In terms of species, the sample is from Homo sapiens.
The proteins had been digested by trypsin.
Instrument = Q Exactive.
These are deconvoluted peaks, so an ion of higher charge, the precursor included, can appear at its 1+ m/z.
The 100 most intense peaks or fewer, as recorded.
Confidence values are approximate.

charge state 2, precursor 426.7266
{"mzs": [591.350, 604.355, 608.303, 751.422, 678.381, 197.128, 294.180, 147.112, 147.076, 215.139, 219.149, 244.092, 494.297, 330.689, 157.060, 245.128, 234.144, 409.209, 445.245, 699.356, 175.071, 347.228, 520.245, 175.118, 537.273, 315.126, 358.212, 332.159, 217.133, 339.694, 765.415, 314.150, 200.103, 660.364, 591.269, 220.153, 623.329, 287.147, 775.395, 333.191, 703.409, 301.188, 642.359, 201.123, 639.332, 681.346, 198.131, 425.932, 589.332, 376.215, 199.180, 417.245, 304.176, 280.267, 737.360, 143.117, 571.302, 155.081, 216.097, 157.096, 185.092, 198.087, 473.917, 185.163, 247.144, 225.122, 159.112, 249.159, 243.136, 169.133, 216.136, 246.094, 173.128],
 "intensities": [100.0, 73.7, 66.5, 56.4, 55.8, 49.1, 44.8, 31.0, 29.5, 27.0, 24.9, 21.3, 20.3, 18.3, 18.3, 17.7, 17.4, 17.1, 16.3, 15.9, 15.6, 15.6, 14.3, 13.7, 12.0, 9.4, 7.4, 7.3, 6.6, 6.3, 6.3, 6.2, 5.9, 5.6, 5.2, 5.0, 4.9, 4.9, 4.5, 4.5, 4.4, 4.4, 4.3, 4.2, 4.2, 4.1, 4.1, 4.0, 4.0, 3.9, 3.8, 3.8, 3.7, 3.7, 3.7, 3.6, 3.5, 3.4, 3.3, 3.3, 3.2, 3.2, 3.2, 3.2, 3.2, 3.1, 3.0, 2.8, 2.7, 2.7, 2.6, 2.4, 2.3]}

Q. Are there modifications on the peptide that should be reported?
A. No modifications to list.

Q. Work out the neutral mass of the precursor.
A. 851.439 Da [(m/z − 1.00728) × 2].

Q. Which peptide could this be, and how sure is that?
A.
1. SSSPFLSK: 99%

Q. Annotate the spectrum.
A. y1+ at 147.112; y2+ at 234.144; y3+ at 347.228; y4+ at 494.297; y5+ at 591.350; y6+ at 678.381; y6++ at 339.694; y7+ at 765.415; b2+ at 175.071; y2-H2O+ at 216.136; y6-H2O+ at 660.364; y6-H2O++ at 330.689; b2-H2O+ at 157.060; b3-H2O+ at 244.092; a2+ at 147.076; SPF-H2O internal at 314.150; SPF internal at 332.159; PFL internal at 358.212; SPFL internal at 445.245

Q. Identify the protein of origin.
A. Cyclin-dependent kinase 12 (CDK12, Q9NYV4), residues 332 to 339.